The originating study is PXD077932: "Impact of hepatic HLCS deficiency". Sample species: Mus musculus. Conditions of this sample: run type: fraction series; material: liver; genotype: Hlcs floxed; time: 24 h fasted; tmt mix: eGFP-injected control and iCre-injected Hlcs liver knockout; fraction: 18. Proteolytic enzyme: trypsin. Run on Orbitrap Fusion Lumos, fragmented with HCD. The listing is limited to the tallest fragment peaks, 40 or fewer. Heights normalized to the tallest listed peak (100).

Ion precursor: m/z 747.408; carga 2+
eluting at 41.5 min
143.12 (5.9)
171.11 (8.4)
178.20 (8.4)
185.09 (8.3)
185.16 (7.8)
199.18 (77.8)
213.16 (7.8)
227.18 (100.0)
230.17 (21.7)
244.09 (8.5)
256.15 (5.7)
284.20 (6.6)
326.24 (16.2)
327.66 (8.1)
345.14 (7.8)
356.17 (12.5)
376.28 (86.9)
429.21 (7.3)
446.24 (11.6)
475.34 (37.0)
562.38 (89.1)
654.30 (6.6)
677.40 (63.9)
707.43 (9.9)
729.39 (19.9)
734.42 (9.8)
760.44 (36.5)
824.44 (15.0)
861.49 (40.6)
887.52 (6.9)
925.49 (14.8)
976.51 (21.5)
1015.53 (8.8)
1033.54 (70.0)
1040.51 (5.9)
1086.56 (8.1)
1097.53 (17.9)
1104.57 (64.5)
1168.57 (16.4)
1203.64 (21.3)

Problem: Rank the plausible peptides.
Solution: ILVAGDTM(ox)DSVK(tmt)
Probability: 99%
Alternative assignments: -

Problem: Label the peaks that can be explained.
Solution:
m/z 376.28: y1
m/z 475.34: y2
m/z 562.38: y3
m/z 677.40: y4
m/z 824.44: y5
m/z 925.49: y6
m/z 1040.51: y7
m/z 1097.53: y8
m/z 1168.57: y9
m/z 227.18: b2
m/z 326.24: b3
m/z 760.44: y5-CH4SO
m/z 861.49: y6-CH4SO
m/z 976.51: y7-CH4SO
m/z 1033.54: y8-CH4SO
m/z 1104.57: y9-CH4SO
m/z 1203.64: y10-CH4SO
m/z 199.18: a2
m/z 143.12: int. VA-CO
m/z 171.11: int. VA
m/z 185.16: int. LV-CO
m/z 213.16: int. LV
m/z 244.09: int. AGD
m/z 284.20: int. LVA
m/z 345.14: int. AGDT
m/z 230.17: whole tag